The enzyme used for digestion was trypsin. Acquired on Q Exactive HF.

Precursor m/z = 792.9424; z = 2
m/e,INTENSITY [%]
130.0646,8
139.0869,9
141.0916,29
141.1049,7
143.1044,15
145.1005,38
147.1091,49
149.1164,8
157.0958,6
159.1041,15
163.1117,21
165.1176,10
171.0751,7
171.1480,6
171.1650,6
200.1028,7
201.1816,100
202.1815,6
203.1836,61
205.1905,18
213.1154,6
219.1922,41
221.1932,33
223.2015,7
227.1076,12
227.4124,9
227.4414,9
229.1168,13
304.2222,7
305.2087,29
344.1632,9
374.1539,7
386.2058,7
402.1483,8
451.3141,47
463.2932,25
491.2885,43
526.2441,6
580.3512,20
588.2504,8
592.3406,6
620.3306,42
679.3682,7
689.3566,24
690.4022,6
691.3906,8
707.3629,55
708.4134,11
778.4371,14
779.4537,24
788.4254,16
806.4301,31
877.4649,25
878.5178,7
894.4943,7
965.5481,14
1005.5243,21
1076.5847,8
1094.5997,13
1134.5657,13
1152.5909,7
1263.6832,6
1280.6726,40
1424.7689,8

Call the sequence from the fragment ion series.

Neutral precursor mass: 1583.870 Da, from m/z 792.9424 at charge 2+.

y ions, from the C-terminus, starting at water plus a proton (19.018):
y1 451.3141: +432.2963 = K(+304.21)
y2 580.3512: +129.0371 = E
y3 708.4134: +128.0622 = Q
y4 779.4537: +71.0403 = A
y5 878.5178: +99.0641 = V
y6 965.5481: +87.0303 = S
y7 1094.5997: +129.0516 = E
Intact peptide (MH+) less the final y ion: 490.28 = W with the terminal +304.21

Beginning at a proton (1.007), read the b ions from the N-terminus:
b1 491.2885: +490.2812 = W with the terminal +304.21
b2 620.3306: +129.0421 = E
b3 707.3629: +87.0323 = S
b4 806.4301: +99.0672 = V
b5 877.4649: +71.0348 = A
b6 1005.5243: +128.0594 = Q
b7 1134.5657: +129.0414 = E
From the final b ion to the full peptide (MH+, water subtracted): 432.30 = K(+304.21)

Record: peptide [+304.2054]-WESVAQEK[+304.2054], matched; mass 1583.877 Da, calculated.

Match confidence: secure, 99%
Explained peaks: [(305.2087, "intact tag"), (451.3141, "y1"), (463.2932, "a1"), (491.2885, "b1"), (580.3512, "y2"), (592.3406, "a2"), (620.3306, "b2"), (679.3682, "a3"), (689.3566, "b3-H2O"), (690.4022, "y3-H2O"), (691.3906, "y3-NH3"), (707.3629, "b3"), (708.4134, "y3"), (778.4371, "a4"), (779.4537, "y4"), (788.4254, "b4-H2O"), (806.4301, "b4"), (877.4649, "b5"), (878.5178, "y5"), (965.5481, "y6"), (1005.5243, "b6"), (1076.5847, "y7-H2O"), (1094.5997, "y7"), (1134.5657, "b7")]